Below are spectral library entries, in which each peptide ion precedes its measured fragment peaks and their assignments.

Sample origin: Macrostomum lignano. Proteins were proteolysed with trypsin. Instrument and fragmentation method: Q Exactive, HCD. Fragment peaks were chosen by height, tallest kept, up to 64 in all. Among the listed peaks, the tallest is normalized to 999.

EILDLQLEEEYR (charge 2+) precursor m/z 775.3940
101.072 79 imm(Q)
102.056 64 a1
103.022 33
110.072 128
120.081 172
129.066 71
129.103 41
131.118 31
136.076 119 imm(Y)
147.076 25
156.077 28
158.093 46 y1-NH3
159.092 63
163.079 108
170.118 29
175.087 77
175.119 205 y1
178.053 190
183.113 54
195.051 27
197.129 181
199.180 28 internal-IL-CO
201.124 151 internal-LD-CO
208.568 222
208.581 44
210.026 49
215.139 999 a2
225.124 135 b2-H2O
227.176 24 internal-IL
229.118 298 internal-LD
242.150 105 internal-LQ
243.134 436 b2
259.092 39 internal-EE
306.160 43
311.197 24
321.155 49 y2-NH3
338.182 267 y2
338.207 131 b3-H2O
342.203 111 internal-ILD
356.218 35 b3
357.177 55 internal-DLQ
358.161 51
407.230 60
425.239 55
453.234 227 b4-H2O
467.225 89 y3
470.262 33 internal-LDLQ
471.245 124 b4
566.319 39 b5-H2O
596.268 192 y4
599.304 25
707.301 24 y5-H2O
712.386 24 b6
725.311 260 y5
772.345 47
838.395 514 y6
948.442 94 y7-H2O
949.430 142 y7-NH3
966.454 372 y7
1044.498 24
1079.538 297 y8
1177.533 32 y9-NH3
1194.565 384 y9
1307.649 250 y10
Posterior probability: 0.99

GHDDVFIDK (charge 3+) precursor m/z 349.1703
103.055 59
110.072 158 imm(H)
120.081 999 imm(F)
122.071 13
129.103 170 y1-H2O
130.087 141 y1-NH3
136.076 70
141.102 38
147.113 223 y1
167.093 52 a2
169.097 49
175.087 16
175.119 51
178.061 82
183.112 16
195.088 212 b2
200.139 12
201.123 63 internal-ID-CO
208.773 11
208.788 131
208.804 236
208.814 150
208.823 41
208.837 11
209.093 12
226.119 63
227.102 11
229.119 12 internal-ID
233.165 67
240.098 14
244.129 40 y2-H2O
245.113 32 y2-NH3
248.611 49
249.134 14
262.140 357 y2
292.104 30 b3-H2O
310.115 95 b3
363.188 11
364.163 13
368.121 14 internal-HDD
375.224 143 y3
390.105 57
396.114 12
407.130 36 b4-H2O
409.218 13
419.243 12
425.142 274 b4
429.246 44
496.215 96 a5
506.201 12 b5-H2O
522.294 51 y4
524.211 87 b5
527.190 11
549.268 10
788.369 11
Posterior probability: 0.99

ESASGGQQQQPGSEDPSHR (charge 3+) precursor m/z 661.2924
101.072 208 imm(Q)
102.055 72 a1
110.072 84 imm(H)
126.055 85
129.066 109
129.103 41
131.082 100 internal-SA-CO
133.061 25
136.062 96
141.066 30 internal-SA-H2O
145.061 35 internal-SG
146.092 30
155.081 69 internal-PG
159.076 113 internal-SA
171.076 104
175.119 181 y1
181.061 73
186.087 34 internal-GQ
189.087 112 a2
199.072 178 b2-H2O
208.747 248
208.760 505
216.088 39
217.082 81 b2
224.103 133 internal-PGS-H2O
239.114 93
240.098 232
242.114 27 internal-PGS
248.635 64 y4^2
252.098 67
257.124 161 internal-QQ
270.109 160 b3-H2O
312.178 29 y2
329.145 71
330.141 31 internal-SGGQ
332.075 38
339.130 106
351.129 38
357.141 102 b4-H2O
367.173 41
368.156 132
371.168 39 internal-GGQQ
385.183 36 internal-QQQ
396.153 119
399.211 29 y3
414.161 26 b5-H2O
471.182 77 b6-H2O
486.185 141 internal-PGSED
491.223 303 y9^2
496.263 999 y4
546.247 66 y10-H2O^2
599.242 36 b7-H2O
611.290 90 y5
623.688 85
627.286 36
674.306 27 y12-H2O^2
709.289 31
714.318 35
740.334 35 y6
827.360 72 y7
884.383 123 y8
981.333 30
981.440 776 y9
1109.498 66 y10
Posterior probability: 0.99